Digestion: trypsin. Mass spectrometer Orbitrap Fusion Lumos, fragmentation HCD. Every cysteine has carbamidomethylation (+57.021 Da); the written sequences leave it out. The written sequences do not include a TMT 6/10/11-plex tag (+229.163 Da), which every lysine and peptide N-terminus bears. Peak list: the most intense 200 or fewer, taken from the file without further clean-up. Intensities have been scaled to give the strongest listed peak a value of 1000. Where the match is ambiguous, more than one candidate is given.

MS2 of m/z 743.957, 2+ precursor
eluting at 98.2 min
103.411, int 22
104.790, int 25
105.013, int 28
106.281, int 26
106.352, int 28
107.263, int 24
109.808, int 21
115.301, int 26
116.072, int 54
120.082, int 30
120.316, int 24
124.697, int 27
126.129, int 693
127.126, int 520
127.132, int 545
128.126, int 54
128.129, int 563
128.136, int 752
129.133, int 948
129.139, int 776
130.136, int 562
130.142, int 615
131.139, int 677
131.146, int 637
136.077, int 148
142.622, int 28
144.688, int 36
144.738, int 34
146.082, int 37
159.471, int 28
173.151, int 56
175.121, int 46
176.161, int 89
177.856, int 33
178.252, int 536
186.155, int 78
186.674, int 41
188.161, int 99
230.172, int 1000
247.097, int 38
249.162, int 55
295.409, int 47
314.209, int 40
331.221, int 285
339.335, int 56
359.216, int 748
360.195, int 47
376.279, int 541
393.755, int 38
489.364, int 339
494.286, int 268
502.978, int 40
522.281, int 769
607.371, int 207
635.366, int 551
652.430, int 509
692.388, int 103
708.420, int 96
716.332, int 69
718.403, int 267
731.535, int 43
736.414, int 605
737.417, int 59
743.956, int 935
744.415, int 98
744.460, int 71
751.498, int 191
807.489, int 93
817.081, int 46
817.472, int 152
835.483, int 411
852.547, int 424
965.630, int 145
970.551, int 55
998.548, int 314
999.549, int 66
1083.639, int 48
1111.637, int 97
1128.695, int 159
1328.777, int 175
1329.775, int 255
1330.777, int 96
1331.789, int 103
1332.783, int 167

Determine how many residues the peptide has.
Residue count: 8.

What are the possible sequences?
#1 EYITVYLK [confident, 99%]

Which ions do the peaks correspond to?
126.129 tag reporter | 127.126 tag reporter | 127.132 tag reporter | 128.126 tag reporter | 128.129 tag reporter | 128.136 tag reporter | 129.133 tag reporter | 129.139 tag reporter | 130.136 tag reporter | 130.142 tag reporter | 131.139 tag reporter | 131.146 tag reporter | 136.077 Imm-Y | 230.172 cleaved tag | 314.209 ITV internal | 331.221 a1 | 359.216 b1 | 376.279 y1 | 489.364 y2 | 494.286 a2 | 522.281 b2 | 607.371 a3 | 635.366 b3 | 652.430 y3 | 708.420 a4 | 718.403 b4-H2O | 736.414 b4 | 737.417 b4 M+1 | 743.956 precursor(2+) | 744.460 precursor(2+) M+1 | 751.498 y4 | 807.489 a5 | 817.472 b5-H2O | 835.483 b5 | 852.547 y5 | 965.630 y6 | 970.551 a6 | 998.548 b6 | 999.549 b6 M+1 | 1083.639 a7 | 1111.637 b7 | 1128.695 y7